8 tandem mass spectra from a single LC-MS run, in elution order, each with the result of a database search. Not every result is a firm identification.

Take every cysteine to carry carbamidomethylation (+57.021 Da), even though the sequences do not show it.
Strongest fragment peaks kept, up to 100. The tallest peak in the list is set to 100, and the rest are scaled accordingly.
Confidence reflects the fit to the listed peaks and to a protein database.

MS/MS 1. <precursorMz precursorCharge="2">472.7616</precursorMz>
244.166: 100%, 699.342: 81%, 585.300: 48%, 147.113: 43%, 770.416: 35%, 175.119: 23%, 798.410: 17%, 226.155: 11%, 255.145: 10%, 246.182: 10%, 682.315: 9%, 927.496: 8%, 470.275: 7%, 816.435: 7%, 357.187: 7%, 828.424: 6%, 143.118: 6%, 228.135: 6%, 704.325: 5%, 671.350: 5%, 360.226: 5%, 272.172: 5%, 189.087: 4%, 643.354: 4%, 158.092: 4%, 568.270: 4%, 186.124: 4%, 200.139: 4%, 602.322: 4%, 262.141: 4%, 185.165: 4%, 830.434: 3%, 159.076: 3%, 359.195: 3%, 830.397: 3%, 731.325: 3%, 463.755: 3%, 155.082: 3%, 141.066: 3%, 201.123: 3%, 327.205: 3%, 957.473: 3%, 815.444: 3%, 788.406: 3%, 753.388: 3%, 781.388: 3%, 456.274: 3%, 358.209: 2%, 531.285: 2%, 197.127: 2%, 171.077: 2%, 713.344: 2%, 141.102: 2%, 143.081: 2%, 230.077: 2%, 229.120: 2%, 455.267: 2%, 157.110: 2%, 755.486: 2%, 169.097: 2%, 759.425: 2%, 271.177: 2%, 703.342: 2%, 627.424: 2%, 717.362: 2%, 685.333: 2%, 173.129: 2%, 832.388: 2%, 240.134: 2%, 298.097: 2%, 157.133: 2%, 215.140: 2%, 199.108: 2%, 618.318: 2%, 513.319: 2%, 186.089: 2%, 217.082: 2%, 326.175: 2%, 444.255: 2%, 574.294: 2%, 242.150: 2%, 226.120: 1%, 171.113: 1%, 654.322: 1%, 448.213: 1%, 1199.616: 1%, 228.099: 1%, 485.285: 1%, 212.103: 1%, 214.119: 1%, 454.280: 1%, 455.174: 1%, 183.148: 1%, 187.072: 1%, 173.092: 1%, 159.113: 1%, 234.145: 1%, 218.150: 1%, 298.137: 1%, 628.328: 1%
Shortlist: {"RAEIDNVK": "99%"}
Bond coverage: 7 of 7 | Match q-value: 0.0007
Fragment matches: 699.342 is b6, 585.300 is b5, 147.113 is y1, 770.416 is y7-H2O, 798.410 is b7, 246.182 is y2, 682.315 is b6-NH3, 470.275 is b4, 357.187 is b3, 671.350 is a6, 360.226 is y3, 568.270 is b5-NH3, 186.124 is NV-CO internal, 359.195 is y6++, 463.755 is precursor-H2O++, 788.406 is y7, 781.388 is b7-NH3, 230.077 is DN internal, 229.120 is y4-H2O++, 214.119 is NV internal

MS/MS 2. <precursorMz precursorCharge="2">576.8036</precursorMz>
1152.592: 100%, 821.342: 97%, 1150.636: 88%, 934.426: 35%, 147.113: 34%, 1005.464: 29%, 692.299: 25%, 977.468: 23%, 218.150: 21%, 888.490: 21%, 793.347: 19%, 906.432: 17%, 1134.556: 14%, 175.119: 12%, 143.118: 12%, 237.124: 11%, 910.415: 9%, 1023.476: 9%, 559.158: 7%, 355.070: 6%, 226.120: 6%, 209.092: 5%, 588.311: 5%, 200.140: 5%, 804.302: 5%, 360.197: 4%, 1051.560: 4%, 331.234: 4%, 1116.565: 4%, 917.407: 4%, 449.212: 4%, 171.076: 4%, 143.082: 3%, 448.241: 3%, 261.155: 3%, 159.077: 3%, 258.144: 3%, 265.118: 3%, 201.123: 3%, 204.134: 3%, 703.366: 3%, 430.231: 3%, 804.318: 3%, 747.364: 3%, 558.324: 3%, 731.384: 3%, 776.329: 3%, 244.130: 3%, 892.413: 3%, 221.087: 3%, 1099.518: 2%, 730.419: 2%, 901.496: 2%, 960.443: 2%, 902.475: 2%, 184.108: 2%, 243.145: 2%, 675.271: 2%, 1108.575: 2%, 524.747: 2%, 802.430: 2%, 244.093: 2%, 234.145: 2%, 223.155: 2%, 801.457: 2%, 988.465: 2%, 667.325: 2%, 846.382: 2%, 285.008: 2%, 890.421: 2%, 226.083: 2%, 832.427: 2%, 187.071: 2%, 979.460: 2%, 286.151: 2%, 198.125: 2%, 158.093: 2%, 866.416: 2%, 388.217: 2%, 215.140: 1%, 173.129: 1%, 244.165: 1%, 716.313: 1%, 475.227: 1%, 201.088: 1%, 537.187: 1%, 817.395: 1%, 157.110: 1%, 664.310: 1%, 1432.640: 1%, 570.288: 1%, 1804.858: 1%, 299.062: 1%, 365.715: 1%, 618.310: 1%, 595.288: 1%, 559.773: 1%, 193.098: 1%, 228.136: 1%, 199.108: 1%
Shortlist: {"TYSAK(me)LDNAR": "40%"}
Fragment matches: 888.490 is y8, 175.119 is y1, 237.124 is a2, 588.311 is y5, 360.197 is y3, 1051.560 is y9, 265.118 is b2, 730.419 is y6, 801.457 is y7, 890.421 is b8-NH3, 158.093 is y1-NH3, 475.227 is y4, 157.110 is y1-H2O, 365.715 is y6++

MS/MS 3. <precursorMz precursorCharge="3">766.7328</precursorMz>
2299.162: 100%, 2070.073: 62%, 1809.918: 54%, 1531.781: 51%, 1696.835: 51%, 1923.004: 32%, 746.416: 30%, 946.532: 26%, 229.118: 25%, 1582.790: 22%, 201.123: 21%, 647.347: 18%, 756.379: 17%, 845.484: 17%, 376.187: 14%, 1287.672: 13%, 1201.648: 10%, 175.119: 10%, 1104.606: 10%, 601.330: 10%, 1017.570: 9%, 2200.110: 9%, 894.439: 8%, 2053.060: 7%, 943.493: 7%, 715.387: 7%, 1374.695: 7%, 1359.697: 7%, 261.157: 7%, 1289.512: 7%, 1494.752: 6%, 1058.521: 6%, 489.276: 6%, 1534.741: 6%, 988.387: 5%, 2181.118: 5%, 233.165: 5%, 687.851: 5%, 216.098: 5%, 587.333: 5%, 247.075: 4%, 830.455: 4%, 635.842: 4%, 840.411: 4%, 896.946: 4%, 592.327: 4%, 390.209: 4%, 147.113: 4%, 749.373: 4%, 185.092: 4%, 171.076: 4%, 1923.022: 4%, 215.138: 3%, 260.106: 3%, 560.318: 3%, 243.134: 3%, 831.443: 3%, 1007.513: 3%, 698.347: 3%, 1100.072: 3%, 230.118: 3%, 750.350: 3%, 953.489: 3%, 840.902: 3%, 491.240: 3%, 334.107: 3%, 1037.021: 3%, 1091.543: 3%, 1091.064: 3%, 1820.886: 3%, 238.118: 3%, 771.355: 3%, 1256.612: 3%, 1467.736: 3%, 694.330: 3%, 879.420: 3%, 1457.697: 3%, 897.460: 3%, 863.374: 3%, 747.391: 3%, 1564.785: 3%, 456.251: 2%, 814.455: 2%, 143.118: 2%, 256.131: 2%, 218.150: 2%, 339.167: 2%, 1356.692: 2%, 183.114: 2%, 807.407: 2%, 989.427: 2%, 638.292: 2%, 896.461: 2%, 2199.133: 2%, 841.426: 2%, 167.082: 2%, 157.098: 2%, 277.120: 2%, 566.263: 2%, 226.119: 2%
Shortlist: {"VEFLLNAHSSK(me)DEVQNAVQR": "85%"}
Bond coverage: 14 of 19 | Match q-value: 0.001
Fragment matches: 2070.073 is y18, 1809.918 is y16, 1696.835 is y15, 1923.004 is y17, 229.118 is b2, 1582.790 is y14, 201.123 is a2, 756.379 is y13++, 376.187 is b3, 1287.672 is y11, 175.119 is y1, 2053.060 is y18-NH3, 943.493 is y8, 715.387 is y6, 1374.695 is y12, 1058.521 is y9, 489.276 is b4, 2181.118 is y19-H2O, 687.851 is y12++, 840.411 is y15-NH3++, 896.946 is y16-NH3++, 1100.072 is y19++, 953.489 is y17-NH3++, 1091.543 is y19-NH3++, 1091.064 is y19-H2O++, 1564.785 is y14-H2O, 456.251 is y4-NH3, 814.455 is y7, 1356.692 is y12-H2O, 896.461 is y16-H2O++, 2199.133 is y19, 277.120 is EF internal

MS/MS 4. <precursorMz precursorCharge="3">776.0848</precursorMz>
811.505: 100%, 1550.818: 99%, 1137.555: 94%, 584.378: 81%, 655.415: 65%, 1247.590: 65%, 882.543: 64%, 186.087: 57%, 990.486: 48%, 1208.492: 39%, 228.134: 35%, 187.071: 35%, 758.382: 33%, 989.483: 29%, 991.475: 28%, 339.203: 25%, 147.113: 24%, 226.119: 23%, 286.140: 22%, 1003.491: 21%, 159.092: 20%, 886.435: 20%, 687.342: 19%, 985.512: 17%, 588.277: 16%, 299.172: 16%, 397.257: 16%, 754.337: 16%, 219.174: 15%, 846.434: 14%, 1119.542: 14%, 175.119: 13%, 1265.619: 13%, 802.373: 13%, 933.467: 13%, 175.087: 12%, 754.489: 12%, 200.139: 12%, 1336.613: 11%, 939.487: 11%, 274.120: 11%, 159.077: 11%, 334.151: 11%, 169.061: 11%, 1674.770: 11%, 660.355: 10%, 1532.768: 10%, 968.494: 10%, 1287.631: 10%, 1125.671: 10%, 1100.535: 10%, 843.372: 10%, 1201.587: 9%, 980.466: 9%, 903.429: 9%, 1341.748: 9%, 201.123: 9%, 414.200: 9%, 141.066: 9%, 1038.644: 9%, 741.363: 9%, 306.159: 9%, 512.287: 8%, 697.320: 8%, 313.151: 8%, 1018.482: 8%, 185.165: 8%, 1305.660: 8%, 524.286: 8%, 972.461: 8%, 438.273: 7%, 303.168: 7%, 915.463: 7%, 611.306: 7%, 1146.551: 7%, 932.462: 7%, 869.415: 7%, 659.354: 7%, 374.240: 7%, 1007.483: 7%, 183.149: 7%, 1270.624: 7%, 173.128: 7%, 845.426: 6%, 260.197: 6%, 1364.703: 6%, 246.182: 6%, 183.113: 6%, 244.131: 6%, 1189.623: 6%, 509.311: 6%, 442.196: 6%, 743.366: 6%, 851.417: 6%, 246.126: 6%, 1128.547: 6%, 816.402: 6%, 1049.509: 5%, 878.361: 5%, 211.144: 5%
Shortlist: {"ANLPQSFQVDTSK(fo)AGVAPLQVK": "90%"}
Bond coverage: 18 of 21 | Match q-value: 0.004
Fragment matches: 811.505 is y8, 584.378 is y5, 655.415 is y6, 882.543 is y9, 186.087 is b2, 228.134 is AGV internal, 758.382 is b7, 339.203 is LPQ internal, 147.113 is y1, 886.435 is b8, 687.342 is PQSFQV internal, 985.512 is b9, 588.277 is PQSFQ internal, 299.172 is b3, 754.489 is y7, 169.061 is b2-NH3, 968.494 is b9-NH3, 1125.671 is y11, 1100.535 is b10, 1201.587 is b11, 1341.748 is y13, 1038.644 is y10, 741.363 is b7-NH3, 313.151 is PQS internal, 524.286 is b5, 438.273 is PLQV internal, 611.306 is b6, 869.415 is b8-NH3, 374.240 is y3, 1270.624 is b12-H2O, 246.182 is y2

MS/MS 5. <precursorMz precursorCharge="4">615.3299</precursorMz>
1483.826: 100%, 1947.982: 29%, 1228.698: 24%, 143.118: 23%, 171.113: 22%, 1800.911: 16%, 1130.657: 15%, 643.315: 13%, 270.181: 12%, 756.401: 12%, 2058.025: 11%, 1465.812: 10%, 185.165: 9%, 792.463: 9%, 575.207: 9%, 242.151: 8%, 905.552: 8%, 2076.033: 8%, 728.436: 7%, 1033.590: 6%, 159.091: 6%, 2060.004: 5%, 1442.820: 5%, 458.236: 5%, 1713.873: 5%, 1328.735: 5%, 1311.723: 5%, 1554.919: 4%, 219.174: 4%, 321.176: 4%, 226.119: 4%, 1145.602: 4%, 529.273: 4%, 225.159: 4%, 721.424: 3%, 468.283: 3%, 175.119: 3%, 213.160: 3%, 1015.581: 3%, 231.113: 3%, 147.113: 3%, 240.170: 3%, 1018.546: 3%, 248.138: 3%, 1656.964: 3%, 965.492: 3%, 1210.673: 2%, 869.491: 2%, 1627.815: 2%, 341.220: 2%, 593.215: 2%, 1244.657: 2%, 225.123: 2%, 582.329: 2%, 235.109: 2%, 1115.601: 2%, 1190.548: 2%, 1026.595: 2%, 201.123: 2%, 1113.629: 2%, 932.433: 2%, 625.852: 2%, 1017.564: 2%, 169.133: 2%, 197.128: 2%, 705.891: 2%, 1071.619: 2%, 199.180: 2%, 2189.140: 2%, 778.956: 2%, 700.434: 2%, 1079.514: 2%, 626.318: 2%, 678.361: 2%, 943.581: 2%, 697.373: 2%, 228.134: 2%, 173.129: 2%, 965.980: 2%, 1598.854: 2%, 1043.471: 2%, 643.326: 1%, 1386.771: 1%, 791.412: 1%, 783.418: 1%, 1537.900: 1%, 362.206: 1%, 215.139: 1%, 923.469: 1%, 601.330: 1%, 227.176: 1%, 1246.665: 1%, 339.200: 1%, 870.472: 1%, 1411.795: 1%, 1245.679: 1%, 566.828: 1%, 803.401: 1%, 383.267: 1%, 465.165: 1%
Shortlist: {"VAVIQFSDDPK(me)VEFLLNAHSSK": "90%"}
Bond coverage: 18 of 21 | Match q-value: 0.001
Fragment matches: 1483.826 is y13, 1947.982 is y17, 143.118 is a2, 171.113 is b2, 1800.911 is y16, 643.315 is y6, 270.181 is b3, 756.401 is y7, 2058.025 is y18-H2O, 1465.812 is y13-H2O, 185.165 is VI-CO internal, 242.151 is IQ internal, 2076.033 is y18, 728.436 is PK(me)VEFL internal, 458.236 is y4, 1713.873 is y15, 321.176 is y3, 1145.602 is y10, 529.273 is y5, 468.283 is PK(me)VE internal, 213.160 is VI internal, 147.113 is y1, 240.170 is PK(me) internal, 965.492 is y17-H2O++, 869.491 is y8, 341.220 is VIQ internal, 1244.657 is y11, 235.109 is FS internal, 199.180 is LL-CO internal, 2189.140 is y19, 228.134 is LN internal, 965.980 is y17-NH3++, 1598.854 is y14, 1386.771 is y12, 791.412 is y14-NH3++, 227.176 is LL internal, 383.267 is b4, 465.165 is FSDD internal

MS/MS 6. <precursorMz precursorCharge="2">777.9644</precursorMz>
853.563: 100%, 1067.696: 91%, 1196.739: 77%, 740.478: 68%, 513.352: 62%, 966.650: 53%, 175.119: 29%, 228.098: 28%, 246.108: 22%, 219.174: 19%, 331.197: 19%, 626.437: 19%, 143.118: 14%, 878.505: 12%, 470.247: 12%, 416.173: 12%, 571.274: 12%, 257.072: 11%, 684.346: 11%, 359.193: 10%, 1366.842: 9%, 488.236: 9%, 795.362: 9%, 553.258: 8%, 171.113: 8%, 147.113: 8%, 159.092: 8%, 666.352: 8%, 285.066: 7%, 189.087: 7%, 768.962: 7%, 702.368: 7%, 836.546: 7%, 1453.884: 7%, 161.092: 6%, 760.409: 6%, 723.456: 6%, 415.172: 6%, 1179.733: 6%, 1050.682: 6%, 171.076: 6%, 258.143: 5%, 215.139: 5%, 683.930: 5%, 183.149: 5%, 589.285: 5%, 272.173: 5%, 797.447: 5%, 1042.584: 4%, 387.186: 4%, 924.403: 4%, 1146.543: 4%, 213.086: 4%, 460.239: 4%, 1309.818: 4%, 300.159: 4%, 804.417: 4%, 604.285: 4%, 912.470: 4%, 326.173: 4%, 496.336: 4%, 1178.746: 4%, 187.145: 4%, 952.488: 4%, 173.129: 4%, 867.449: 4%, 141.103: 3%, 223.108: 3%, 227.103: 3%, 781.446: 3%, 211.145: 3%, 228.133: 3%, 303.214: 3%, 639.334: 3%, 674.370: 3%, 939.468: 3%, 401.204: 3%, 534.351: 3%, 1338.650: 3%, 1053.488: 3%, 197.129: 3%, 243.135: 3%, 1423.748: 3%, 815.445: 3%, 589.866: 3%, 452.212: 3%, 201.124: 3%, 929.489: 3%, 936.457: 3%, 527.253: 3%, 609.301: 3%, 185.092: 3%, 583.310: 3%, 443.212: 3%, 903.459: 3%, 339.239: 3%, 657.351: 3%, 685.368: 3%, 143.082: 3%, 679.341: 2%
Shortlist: {"TSGLETLLNIPIKR": "99%"}
Bond coverage: 12 of 13 | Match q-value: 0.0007
Fragment matches: 853.563 is y7, 1067.696 is y9, 1196.739 is y10, 740.478 is y6, 513.352 is y4, 966.650 is y8, 175.119 is y1, 228.098 is b3-H2O, 246.108 is b3, 331.197 is a4, 626.437 is y5, 143.118 is GL-CO internal, 571.274 is b6-H2O, 359.193 is b4, 1366.842 is y12, 488.236 is b5, 171.113 is GL internal, 189.087 is b2, 768.962 is precursor-H2O++, 702.368 is b7, 1453.884 is y13, 161.092 is a2, 723.456 is y6-NH3, 171.076 is b2-H2O, 258.143 is SGL internal, 215.139 is TL internal, 683.930 is y12++, 183.149 is IP-CO internal, 589.285 is b6, 797.447 is b8-H2O, 1042.584 is b10, 387.186 is SGLE internal, 460.239 is a5, 1309.818 is y11, 912.470 is b9-NH3, 187.145 is TL-CO internal, 211.145 is IP internal, 228.133 is LN internal, 303.214 is y2, 674.370 is a7, 401.204 is GLET internal, 534.351 is y9++, 197.129 is TL-H2O internal, 243.135 is LE internal, 815.445 is b8, 589.866 is y10-H2O++, 929.489 is b9, 339.239 is PIK internal

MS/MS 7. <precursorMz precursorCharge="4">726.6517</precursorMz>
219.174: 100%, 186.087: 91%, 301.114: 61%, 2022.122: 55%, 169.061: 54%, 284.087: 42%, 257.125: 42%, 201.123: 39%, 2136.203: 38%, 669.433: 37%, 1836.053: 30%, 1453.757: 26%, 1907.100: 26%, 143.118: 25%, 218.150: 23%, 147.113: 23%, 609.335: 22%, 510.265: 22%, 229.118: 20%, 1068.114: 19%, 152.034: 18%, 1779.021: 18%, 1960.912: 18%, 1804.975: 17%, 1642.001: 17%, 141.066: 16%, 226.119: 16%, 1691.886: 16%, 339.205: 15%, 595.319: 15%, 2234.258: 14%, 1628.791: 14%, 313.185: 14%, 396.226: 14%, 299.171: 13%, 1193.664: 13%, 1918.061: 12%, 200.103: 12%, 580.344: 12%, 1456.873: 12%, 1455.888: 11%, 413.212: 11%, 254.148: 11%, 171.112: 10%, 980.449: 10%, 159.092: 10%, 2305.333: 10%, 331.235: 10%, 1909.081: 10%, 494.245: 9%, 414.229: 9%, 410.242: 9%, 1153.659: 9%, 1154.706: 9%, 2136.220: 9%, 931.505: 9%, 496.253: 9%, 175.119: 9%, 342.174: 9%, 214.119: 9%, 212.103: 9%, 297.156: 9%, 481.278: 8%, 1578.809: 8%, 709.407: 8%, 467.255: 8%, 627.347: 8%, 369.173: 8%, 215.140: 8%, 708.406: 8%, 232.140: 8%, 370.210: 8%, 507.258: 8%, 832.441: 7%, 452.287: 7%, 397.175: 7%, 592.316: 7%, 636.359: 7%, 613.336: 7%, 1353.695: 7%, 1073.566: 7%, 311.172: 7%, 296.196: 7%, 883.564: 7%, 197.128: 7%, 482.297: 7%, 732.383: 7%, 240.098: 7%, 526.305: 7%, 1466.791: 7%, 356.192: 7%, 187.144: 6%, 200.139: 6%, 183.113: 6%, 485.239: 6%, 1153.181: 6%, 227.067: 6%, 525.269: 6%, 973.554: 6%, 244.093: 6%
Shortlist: {"GQDLGQAVLDAGHSVSTLEK(me)TLPQLLAK": "80%", "GQDLGQAVLDAGHSVSTLE(me)KTLPQLLAK": "10%"}
The doubt is over which residue is modified.
Fragment matches, taking the likeliest candidate: 186.087 is b2, 301.114 is b3, 2022.122 is y19, 169.061 is b2-NH3, 284.087 is b3-NH3, 257.125 is GQA internal, 201.123 is y2-NH3, 669.433 is y6, 1836.053 is y17, 1907.100 is y18, 218.150 is y2, 147.113 is y1, 1068.114 is y20++, 1779.021 is y16, 1642.001 is y15, 339.205 is LPQ internal, 2234.258 is y21, 299.171 is LGQ internal, 1455.888 is y13, 980.449 is b10-NH3, 2305.333 is y22, 331.235 is y3, 1154.706 is y10, 370.210 is LGQA internal, 452.287 is LPQL internal, 397.175 is b4-NH3, 636.359 is y18+++, 883.564 is y8, 356.192 is GQAV internal, 200.139 is y2-H2O, 1153.181 is y22++, 244.093 is DAG internal

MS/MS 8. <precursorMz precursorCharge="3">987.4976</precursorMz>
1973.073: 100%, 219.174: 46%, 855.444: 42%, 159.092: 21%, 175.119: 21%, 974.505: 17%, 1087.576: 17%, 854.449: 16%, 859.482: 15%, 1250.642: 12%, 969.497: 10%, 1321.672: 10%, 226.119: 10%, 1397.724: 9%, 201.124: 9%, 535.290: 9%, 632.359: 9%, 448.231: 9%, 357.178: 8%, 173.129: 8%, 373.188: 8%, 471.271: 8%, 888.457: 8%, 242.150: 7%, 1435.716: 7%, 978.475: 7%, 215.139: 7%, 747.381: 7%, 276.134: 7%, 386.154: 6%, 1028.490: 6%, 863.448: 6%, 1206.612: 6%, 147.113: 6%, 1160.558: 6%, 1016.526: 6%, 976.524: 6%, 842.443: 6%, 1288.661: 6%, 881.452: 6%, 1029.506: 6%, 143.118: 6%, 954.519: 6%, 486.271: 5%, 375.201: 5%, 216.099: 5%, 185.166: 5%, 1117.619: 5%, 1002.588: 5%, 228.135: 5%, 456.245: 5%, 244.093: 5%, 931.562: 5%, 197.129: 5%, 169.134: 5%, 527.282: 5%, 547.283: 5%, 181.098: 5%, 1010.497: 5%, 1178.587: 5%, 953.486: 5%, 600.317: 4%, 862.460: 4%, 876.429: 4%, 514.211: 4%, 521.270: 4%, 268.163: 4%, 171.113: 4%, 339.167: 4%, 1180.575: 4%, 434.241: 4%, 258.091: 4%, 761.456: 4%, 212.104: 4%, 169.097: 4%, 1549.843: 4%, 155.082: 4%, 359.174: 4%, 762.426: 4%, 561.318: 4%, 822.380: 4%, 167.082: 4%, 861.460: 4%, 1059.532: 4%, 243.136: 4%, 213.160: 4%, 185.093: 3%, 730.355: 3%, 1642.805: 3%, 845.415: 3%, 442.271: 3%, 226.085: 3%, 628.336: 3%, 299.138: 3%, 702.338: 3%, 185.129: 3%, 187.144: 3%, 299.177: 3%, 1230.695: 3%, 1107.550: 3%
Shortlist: {"MPLGFTFSFPCQQTSLDAGILITWTK with an M+1 precursor": "85%"}
Bond coverage: 9 of 25 | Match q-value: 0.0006
Fragment matches: 159.092 is imm. W, 535.290 is y4, 1028.490 is b9, 147.113 is y1, 1117.619 is y10, 1002.588 is y9, 931.562 is y8, 1010.497 is b9-H2O, 434.241 is y3, 761.456 is y6, 1230.695 is y11, 1107.550 is b10-H2O

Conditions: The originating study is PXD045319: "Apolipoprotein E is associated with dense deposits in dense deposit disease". In terms of species, the sample is from Homo sapiens. The study compares the glomerular proteome of two forms of C3 glomerulopathy, dense deposit disease and C3 glomerulonephritis, to explain why deposits appear dense only in dense deposit disease. Glomeruli were laser-microdissected from kidney biopsies of patient cases and controls and analysed by label-free LC-MS/MS. The sample: material: laser-microdissected glomeruli (FFPE kidney biopsy); clinical group: dense deposit disease. The protease used was trypsin.